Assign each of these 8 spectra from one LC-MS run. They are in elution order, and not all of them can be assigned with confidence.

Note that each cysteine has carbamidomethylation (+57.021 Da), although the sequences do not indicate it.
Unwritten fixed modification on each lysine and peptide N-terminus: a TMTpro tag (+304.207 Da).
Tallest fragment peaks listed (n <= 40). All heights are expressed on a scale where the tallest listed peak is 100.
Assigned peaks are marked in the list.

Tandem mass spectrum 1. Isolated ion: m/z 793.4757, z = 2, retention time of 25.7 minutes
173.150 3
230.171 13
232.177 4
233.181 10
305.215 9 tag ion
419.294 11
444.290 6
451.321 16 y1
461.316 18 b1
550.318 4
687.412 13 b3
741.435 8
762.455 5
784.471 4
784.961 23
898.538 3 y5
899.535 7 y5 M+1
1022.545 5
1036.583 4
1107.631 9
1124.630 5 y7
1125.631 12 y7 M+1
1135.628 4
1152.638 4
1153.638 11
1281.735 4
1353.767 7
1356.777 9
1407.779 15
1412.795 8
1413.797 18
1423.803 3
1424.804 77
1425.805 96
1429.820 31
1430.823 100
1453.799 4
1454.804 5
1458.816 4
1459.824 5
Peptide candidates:
1. RPEGYNLK selected as M+1 (speculative, 35%)

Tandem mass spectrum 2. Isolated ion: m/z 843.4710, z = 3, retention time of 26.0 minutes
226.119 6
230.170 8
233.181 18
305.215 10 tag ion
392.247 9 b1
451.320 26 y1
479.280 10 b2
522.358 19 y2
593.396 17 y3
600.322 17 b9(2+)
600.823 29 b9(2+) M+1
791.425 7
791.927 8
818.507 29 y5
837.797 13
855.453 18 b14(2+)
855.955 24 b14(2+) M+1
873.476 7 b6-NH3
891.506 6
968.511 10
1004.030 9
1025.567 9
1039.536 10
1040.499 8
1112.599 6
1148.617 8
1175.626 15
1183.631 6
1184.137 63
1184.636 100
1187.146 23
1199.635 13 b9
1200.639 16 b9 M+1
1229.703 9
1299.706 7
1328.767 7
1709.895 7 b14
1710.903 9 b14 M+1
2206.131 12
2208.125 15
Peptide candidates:
1. SSPSARPPDVPGQ[+0.9840]QPQAAK selected as M+1 (fair, 70%)
2. SSPSARPPDVPGQQ[+0.9840]PQAAK selected as M+1 (speculative, 15%)
3. SSPSARPPDVPGQQPQAAK selected as M+2 (speculative, 5%)
A deamidated peptide is hard to tell from a heavier isotope of the unmodified one.

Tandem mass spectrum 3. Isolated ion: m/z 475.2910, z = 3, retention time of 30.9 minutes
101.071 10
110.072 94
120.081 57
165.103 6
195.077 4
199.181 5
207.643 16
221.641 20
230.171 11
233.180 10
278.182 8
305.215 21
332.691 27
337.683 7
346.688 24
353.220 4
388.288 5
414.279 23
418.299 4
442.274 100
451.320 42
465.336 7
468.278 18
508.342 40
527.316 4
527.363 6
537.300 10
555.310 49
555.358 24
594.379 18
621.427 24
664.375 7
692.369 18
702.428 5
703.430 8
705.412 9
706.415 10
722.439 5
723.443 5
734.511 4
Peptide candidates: not identified

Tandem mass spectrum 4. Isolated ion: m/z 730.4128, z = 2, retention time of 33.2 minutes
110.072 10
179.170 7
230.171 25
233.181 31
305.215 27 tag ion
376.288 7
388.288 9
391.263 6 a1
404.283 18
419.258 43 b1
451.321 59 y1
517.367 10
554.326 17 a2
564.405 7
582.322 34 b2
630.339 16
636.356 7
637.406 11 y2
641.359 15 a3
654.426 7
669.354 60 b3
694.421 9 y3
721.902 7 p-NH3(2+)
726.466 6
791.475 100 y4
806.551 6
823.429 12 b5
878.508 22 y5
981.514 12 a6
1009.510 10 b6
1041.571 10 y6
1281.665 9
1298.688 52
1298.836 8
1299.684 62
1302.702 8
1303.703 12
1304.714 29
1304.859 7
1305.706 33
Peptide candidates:
1. NYSPGWK (firm, 99%)
Mass error: -0.4 ppm; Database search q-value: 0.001; Specificity: one end was not made by the enzyme

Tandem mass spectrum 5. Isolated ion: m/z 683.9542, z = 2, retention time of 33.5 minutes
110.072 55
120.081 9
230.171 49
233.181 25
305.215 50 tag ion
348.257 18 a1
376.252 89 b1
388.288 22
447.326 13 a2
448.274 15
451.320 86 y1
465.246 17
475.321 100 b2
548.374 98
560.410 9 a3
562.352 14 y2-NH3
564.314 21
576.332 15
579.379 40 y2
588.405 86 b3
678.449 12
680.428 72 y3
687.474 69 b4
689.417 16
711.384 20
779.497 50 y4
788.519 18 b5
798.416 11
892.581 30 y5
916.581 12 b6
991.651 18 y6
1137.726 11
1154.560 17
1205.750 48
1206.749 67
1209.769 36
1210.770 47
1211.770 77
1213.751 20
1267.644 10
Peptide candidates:
1. AVIVTQK (firm, 99%)
Mass error: +7.1 ppm; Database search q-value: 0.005; Specificity: one end was not made by the enzyme

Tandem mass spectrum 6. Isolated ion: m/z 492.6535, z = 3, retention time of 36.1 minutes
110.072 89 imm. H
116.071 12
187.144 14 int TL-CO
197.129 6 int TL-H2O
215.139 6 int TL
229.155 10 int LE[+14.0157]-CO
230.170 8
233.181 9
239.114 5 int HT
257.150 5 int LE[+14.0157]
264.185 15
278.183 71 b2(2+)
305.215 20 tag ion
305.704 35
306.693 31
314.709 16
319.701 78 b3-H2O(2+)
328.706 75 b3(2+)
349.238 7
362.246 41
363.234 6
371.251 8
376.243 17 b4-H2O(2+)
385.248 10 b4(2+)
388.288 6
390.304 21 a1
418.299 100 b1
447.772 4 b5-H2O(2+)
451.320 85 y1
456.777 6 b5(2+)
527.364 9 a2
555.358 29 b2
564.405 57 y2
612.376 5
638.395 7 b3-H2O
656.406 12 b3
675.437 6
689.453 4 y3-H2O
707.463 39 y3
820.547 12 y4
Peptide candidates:
1. IHTLE[+14.0157]LK (good, 90%)
Mass error: +1.2 ppm; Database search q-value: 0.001

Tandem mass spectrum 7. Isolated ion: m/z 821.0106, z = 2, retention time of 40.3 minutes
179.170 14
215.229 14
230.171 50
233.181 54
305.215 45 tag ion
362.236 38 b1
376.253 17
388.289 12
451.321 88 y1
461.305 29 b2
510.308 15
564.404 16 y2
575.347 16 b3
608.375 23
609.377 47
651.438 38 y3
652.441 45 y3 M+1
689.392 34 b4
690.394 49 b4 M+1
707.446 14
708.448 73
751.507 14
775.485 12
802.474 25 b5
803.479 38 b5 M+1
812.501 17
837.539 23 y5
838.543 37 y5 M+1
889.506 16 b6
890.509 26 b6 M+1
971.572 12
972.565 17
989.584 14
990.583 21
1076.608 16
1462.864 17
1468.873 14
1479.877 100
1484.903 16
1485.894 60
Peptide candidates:
1. GVNNISVSLK selected as M+2 (firm, 99%)
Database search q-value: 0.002

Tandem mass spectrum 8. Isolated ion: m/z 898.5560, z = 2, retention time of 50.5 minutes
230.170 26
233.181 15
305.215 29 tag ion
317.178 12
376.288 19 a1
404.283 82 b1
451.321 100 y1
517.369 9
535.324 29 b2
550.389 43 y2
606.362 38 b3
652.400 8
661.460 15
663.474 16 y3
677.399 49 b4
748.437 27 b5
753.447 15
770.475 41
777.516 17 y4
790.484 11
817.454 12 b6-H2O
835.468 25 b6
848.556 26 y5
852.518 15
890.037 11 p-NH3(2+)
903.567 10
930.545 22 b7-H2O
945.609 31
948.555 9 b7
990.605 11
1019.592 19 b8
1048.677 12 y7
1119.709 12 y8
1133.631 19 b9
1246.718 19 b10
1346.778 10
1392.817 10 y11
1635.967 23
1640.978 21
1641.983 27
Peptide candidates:
1. VMAAASIANIVK (firm, 99%)
Mass error: +4.9 ppm; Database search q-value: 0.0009; Specificity: one end was not made by the enzyme

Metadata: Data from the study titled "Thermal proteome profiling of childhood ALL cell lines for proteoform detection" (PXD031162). Derived from Homo sapiens. The sample: material: cells; health: childhood B cell precursor acute lymphoblastic leukemia; extract: soluble protein after heat treatment; fraction: 57. Peptides were produced with trypsin as the protease. MS2 spectra: HCD, acquired on Q Exactive HF.